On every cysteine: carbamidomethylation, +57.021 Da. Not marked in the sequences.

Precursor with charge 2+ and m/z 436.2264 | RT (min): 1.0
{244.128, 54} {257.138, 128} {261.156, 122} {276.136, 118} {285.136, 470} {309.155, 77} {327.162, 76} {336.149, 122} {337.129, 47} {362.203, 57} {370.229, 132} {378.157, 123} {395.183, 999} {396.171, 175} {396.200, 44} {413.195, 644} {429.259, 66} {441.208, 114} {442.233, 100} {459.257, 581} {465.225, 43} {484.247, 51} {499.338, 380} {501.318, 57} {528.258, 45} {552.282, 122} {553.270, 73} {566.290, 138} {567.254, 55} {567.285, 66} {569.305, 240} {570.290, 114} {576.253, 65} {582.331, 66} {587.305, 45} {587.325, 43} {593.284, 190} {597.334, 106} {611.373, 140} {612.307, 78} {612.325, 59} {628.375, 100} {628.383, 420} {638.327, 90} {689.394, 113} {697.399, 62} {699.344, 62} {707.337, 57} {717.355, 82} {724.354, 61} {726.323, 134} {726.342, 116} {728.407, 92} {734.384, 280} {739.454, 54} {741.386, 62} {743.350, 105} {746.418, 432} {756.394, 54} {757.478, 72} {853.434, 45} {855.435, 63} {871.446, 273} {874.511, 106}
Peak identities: 261.16 [y2] | 362.20 [y3] | 459.26 [y4] | 734.38 [y6] | 285.14 [b2] | 413.20 [b3] | 244.13 [y2-NH3] | 442.23 [y4-NH3] | 569.31 [y5-H2O] | 570.29 [y5-NH3] | 717.36 [y6-NH3] | 395.18 [b3-H2O] | 396.17 [b3-NH3] | 593.28 [b5-H2O] | 257.14 [a2] | 871.45 [p] | 276.14 [internal FQ] | 441.21 [internal QPTN]
Candidates, best first:
1) HFQPTNK - high, 99%
Modifications: none; Theoretical neutral mass: 870.4348 Da; Bond coverage: 5 of 6; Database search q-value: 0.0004

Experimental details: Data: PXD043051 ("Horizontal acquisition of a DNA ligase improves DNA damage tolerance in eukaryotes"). Origin (species): Adineta vaga. Sample details: material: whole animal soluble protein extract. Proteins were cut into peptides with trypsin. Run on timsTOF Pro.